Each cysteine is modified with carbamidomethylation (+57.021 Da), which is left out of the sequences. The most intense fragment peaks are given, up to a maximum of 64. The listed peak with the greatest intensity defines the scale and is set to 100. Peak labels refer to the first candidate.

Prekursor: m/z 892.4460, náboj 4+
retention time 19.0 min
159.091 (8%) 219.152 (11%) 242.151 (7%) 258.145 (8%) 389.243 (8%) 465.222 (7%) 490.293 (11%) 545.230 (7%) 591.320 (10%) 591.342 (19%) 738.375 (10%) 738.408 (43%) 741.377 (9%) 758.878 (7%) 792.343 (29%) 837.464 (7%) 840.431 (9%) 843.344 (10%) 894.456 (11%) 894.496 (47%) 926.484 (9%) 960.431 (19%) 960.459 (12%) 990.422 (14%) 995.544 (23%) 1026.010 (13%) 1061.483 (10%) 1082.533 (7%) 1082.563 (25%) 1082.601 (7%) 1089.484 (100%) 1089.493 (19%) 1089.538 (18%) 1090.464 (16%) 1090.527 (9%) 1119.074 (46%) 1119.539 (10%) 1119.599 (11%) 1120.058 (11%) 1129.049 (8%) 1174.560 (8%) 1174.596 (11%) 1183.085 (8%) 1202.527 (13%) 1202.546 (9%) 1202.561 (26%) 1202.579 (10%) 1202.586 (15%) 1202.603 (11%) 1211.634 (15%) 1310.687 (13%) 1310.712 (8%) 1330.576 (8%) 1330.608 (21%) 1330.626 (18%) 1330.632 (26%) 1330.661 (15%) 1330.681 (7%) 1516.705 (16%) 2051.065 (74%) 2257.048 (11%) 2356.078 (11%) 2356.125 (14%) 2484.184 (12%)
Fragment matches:
389.243,y3 +LEK
490.293,y4 +T
591.342,y5 +T
738.408,y6 +F
837.464,y7 +V
894.496,y8 +G
995.544,y9 +T
1082.563,y10 +S
1211.634,y11 +E
1310.687,y12 +V
926.484,y17^2
2051.065,y20 +GAA
1026.010,y20^2
1119.074,y21^2 +W
1183.085,y22^2 +Q
792.343,b6
960.431,b8 +PA
1089.484,b9 +E
1202.561,b10 +I
1330.626,b11 +Q
1516.705,b12 +W
2257.048,b20
1129.049,b20^2
2356.125,b21 +V
258.145,y2-H2O
1174.596,y22-NH3^2
1330.681,y25-H2O^2
219.152,a2
1061.483,a9
242.151,internal IQ
159.091,imm(W)
Best candidate: VFNCRDPAEIQWGAAGAHYIVESTGVFTTLEK
How sure: 0.99
Modifications: only the fixed ones | Calculated monoisotopic mass: 3565.7300 Da | Error: +7.0 ppm | Measured neutral mass: 3565.755 Da | Order not shown by the fragments: V1-D6, P7-A8, G13-A15, G16-I20, L30-K32

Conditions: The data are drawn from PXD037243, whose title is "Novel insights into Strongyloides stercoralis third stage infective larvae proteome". Organism of origin: Strongyloides stercoralis. Sample details: material: infective third-stage larvae (iL3); time: 3 days agar plate culture; extract: RapiGest SF in TEAB lysate, tryptic digest. The digest was prepared with trypsin. Instrument | TripleTOF 5600.